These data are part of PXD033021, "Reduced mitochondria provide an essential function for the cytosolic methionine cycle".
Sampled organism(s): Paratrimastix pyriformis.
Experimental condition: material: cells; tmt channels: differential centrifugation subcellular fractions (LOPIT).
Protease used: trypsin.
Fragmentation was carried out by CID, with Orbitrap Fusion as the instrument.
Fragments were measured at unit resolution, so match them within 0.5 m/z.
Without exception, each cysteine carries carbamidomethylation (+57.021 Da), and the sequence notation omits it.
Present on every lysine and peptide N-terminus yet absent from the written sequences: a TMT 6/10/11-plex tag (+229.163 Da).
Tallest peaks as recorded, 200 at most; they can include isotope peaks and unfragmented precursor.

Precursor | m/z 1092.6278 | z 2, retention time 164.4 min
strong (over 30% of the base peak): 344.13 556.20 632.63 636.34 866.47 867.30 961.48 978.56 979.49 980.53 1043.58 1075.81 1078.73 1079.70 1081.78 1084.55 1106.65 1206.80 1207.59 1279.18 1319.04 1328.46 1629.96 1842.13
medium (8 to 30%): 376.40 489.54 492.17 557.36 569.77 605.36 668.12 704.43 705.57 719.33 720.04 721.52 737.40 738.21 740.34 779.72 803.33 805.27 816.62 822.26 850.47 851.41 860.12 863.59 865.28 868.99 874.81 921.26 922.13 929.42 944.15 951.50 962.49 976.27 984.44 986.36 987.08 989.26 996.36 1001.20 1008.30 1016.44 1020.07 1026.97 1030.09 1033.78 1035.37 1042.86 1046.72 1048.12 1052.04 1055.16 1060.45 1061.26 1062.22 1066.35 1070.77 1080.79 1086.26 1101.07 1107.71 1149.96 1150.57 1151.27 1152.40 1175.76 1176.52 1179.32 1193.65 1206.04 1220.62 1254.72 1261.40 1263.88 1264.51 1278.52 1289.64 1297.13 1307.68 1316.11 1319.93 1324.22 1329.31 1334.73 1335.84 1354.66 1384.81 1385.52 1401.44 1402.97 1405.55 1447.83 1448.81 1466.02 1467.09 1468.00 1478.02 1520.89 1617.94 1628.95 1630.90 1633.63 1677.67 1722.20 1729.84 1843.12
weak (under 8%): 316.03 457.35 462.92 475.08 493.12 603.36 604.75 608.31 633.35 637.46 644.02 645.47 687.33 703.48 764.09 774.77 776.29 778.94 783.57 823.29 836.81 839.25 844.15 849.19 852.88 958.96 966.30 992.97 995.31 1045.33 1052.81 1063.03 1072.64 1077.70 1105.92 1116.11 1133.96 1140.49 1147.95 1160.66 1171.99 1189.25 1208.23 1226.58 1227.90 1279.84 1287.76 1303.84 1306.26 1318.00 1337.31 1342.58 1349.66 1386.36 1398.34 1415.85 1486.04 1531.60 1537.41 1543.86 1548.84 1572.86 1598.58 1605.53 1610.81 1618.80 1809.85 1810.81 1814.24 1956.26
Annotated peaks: {"979.49": "b6+", "978.56": "y7+", "556.20": "b3+", "980.53": "b6+ isotope", "1206.80": "b8+", "636.34": "y3+", "1106.65": "y8+", "866.47": "b5+", "1084.55": "prec-NH3++", "961.48": "b6-H2O+", "1319.04": "y10+", "344.13": "b1+", "1078.73": "b7+", "1319.93": "y10+ isotope", "376.40": "y1+", "719.33": "b4+", "489.54": "y2+", "1628.95": "y12+", "1334.73": "b10+", "1060.45": "b7-H2O+", "557.36": "b3+ isotope", "850.47": "y5+", "1466.02": "y11+", "1335.84": "b10+ isotope", "951.50": "a6+", "1107.71": "y8+ isotope", "1448.81": "y11-NH3+", "1447.83": "b11+", "737.40": "y4+", "1548.84": "b12+", "637.46": "y3+ isotope", "603.36": "y9++"}
ID: NPDYFLVQGALTFIK
Posterior probability: 99%
Competing matches: none
Modifications: only the fixed ones
Monoisotopic mass: 2183.2396 Da
Matched intensity: 31%
Bonds covered: 12 of 14
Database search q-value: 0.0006
Protein: Replication protein A subunit (PAPYR_1678, A0ABQ8UX76)
Residues: 1753-1767
Residues the ladder does not order: P2-D3, G9-A10